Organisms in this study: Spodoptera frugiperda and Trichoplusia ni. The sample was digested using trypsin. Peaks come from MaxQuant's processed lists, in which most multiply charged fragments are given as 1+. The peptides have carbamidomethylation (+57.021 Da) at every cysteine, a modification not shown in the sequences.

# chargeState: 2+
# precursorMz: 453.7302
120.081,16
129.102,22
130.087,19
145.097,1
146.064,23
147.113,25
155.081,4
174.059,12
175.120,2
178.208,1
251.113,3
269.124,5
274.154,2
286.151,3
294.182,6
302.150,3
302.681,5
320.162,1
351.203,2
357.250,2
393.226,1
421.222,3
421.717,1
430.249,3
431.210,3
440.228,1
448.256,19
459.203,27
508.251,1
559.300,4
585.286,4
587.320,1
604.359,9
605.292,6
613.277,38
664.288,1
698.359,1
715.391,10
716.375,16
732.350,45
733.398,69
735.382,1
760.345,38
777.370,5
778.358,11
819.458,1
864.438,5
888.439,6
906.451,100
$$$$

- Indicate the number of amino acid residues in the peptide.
  Residue count: 7.

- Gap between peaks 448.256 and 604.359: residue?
  The gap is 156.103, which matches arginine (R), residue mass 156.101.

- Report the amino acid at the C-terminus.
  Lysine (K).

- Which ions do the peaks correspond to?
  y(1) +K 147.113, y(2) +F 294.182, y(3) +G 351.203, y(4) +P 448.256, y(5) +R 604.359, y(5)^2+ 302.681, y(6) +E 733.398, b(1) +(ac)-M 174.059, b(3) +ER 459.203, b(5) +PG 613.277, b(6) +F 760.345, y(1)-H2O 129.102, y(1)-NH3 130.087, y(6)-H2O 715.391, y(6)-NH3 716.375, a(1) 146.064, a(3) 431.210, a(6) 732.350, precursor 906.451, internal PG 155.081, internal ER 286.151, internal PGF 302.150, internal ERPG 440.228, imm. F 120.081

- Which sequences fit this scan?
  (ac)-MERPGFK
How sure: 99%

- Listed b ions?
  b1, b3, b5 and b6.

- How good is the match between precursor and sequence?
  theoretical_mz=453.7287; error=+3.2 ppm.